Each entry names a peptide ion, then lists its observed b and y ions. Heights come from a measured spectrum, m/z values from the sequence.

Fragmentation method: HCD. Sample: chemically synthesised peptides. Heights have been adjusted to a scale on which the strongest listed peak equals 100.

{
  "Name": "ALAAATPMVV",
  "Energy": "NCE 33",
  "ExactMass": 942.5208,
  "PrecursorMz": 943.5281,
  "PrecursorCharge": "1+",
  "mass_to_charge": [185.128, 217.155, 256.166, 327.203, 348.195, 398.240, 445.248, 499.287, 546.296, 596.340, 727.381, 826.449],
  "h": [30, 31, 72, 57, 10, 32, 100, 21, 15, 5, 3, 2],
  "ion": ["b2", "y2", "b3", "b4", "y3", "b5", "y4", "b6", "y5", "b7", "b8", "b9"]
}

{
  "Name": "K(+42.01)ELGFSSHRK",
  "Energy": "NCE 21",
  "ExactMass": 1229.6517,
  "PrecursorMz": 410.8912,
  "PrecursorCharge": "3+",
  "mass_to_charge": [147.113, 220.640, 264.156, 300.155, 303.214, 307.672, 381.206, 409.717, 413.239, 440.273, 466.259, 470.261, 527.305, 530.780, 542.780, 614.337, 617.329, 761.405, 818.427],
  "h": [1, 2, 5, 17, 2, 8, 5, 34, 5, 7, 100, 5, 8, 46, 2, 7, 4, 1, 2],
  "ion": ["y1", "y3++", "y4++", "b2", "y2", "y5++", "y6++", "y7++", "b3", "y3", "y8++", "b4", "y4", "y9++", "b9++", "y5", "b5", "y6", "y7"]
}

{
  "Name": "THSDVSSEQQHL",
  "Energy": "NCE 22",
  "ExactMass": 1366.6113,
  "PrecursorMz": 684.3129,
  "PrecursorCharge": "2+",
  "mass_to_charge": [239.114, 269.161, 326.146, 397.219, 441.173, 525.278, 540.241, 618.766, 627.273, 633.789, 741.353, 828.385, 843.348, 927.453, 1042.480, 1099.465, 1129.512],
  "h": [81, 14, 12, 5, 9, 3, 24, 41, 9, 17, 9, 29, 6, 9, 16, 15, 100],
  "ion": ["b2", "y2", "b3", "y3", "b4", "y4", "b5", "b11++", "b6", "y11++", "y6", "y7", "b8", "y8", "y9", "b10", "y10"]
}

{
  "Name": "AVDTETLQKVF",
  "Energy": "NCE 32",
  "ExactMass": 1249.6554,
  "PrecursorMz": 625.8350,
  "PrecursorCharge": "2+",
  "mass_to_charge": [166.086, 171.113, 265.155, 286.140, 387.187, 393.250, 493.761, 516.230, 521.308, 617.278, 634.392, 730.362, 735.440, 858.420, 864.483, 965.530, 986.515, 1080.557, 1085.584],
  "h": [67, 100, 23, 42, 20, 51, 2, 11, 20, 15, 11, 17, 22, 19, 11, 16, 7, 34, 14],
  "ion": ["y1", "b2", "y2", "b3", "b4", "y3", "b9++", "b5", "y4", "b6", "y5", "b7", "y6", "b8", "y7", "y8", "b9", "y9", "b10"]
}

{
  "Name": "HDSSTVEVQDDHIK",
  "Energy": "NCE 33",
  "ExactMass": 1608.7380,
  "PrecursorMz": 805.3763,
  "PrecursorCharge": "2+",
  "mass_to_charge": [147.113, 253.093, 260.197, 340.125, 397.256, 427.157, 512.283, 528.205, 675.781, 732.323, 755.368, 756.316, 854.437, 855.384, 983.479, 1082.548, 1098.470, 1183.595, 1213.497, 1270.627, 1357.659, 1472.686],
  "h": [5, 100, 10, 15, 21, 5, 19, 4, 43, 11, 12, 16, 14, 11, 21, 14, 14, 10, 25, 9, 37, 22],
  "ion": ["y1", "b2", "y2", "b3", "y3", "b4", "y4", "b5", "b12++", "b13++", "y6", "b7", "y7", "b8", "y8", "y9", "b10", "y10", "b11", "y11", "y12", "y13"]
}

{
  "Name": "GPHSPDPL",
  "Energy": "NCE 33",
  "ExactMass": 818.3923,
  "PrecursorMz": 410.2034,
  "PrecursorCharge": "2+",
  "mass_to_charge": [132.102, 155.081, 229.155, 238.616, 292.140, 296.130, 344.656, 379.172, 476.225, 591.252, 688.305],
  "h": [10, 4, 100, 2, 23, 9, 13, 33, 6, 41, 5],
  "ion": ["y1", "b2", "y2", "b5++", "b3", "b6++", "b7++", "b4", "b5", "b6", "b7"]
}

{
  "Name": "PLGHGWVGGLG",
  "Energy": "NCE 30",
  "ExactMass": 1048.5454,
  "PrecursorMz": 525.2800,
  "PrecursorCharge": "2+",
  "mass_to_charge": [189.123, 211.144, 246.145, 303.166, 324.666, 374.200, 402.235, 402.711, 405.224, 431.222, 462.246, 487.764, 648.325, 747.394, 804.415, 839.416, 861.437, 952.500, 974.521],
  "h": [29, 4, 5, 8, 11, 5, 5, 5, 6, 38, 8, 6, 22, 22, 13, 4, 100, 2, 1],
  "ion": ["y2", "b2", "y3", "y4", "b6++", "b7++", "y5", "b8++", "b4", "b9++", "b5", "b10++", "b6", "b7", "b8", "y9", "b9", "y10", "b10"]
}

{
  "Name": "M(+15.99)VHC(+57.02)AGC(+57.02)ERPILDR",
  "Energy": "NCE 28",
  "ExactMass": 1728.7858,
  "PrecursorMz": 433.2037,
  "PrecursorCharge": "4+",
  "mass_to_charge": [175.119, 272.604, 290.146, 307.187, 353.519, 372.526, 384.170, 385.238, 403.230, 449.548, 449.759, 495.235, 528.257, 529.774, 544.201, 558.285, 593.803, 613.367, 673.819],
  "h": [16, 2, 5, 2, 3, 2, 3, 6, 9, 6, 30, 16, 7, 45, 2, 100, 20, 6, 13],
  "ion": ["y1", "b4++", "y2", "y5++", "y8+++", "y9+++", "b3", "y6++", "y3", "y11+++", "y7++", "y12+++", "y13+++", "y8++", "b4", "y9++", "y10++", "y5", "y11++"]
}

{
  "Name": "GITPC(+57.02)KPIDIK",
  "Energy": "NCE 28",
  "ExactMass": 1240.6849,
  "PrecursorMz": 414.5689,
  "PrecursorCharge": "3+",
  "mass_to_charge": [147.113, 171.113, 260.197, 272.160, 293.184, 375.224, 437.247, 485.773, 488.308, 536.297, 585.361, 713.456, 873.486, 970.539],
  "h": [35, 51, 100, 11, 4, 8, 14, 95, 3, 78, 38, 15, 18, 2],
  "ion": ["y1", "b2", "y2", "b3", "y5++", "y3", "y7++", "y8++", "y4", "y9++", "y5", "y6", "y7", "y8"]
}

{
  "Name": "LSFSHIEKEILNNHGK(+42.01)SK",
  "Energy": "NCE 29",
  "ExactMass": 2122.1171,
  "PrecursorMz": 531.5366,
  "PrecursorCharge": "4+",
  "mass_to_charge": [147.113, 201.123, 234.145, 299.669, 413.712, 461.272, 470.254, 526.796, 563.641, 572.283, 591.317, 592.651, 592.819, 598.331, 641.674, 655.365, 670.685, 712.374, 719.886, 776.428, 826.417, 844.958, 888.474],
  "h": [8, 13, 1, 2, 2, 8, 4, 2, 15, 4, 3, 19, 2, 2, 46, 10, 100, 5, 9, 9, 5, 2, 7],
  "ion": ["y1", "b2", "y2", "y5++", "y7++", "y4", "y8++", "y9++", "y14+++", "b5", "y10++", "y15+++", "b10++", "y5", "y16+++", "y11++", "y17+++", "y6", "y12++", "y13++", "y7", "y14++", "y15++"]
}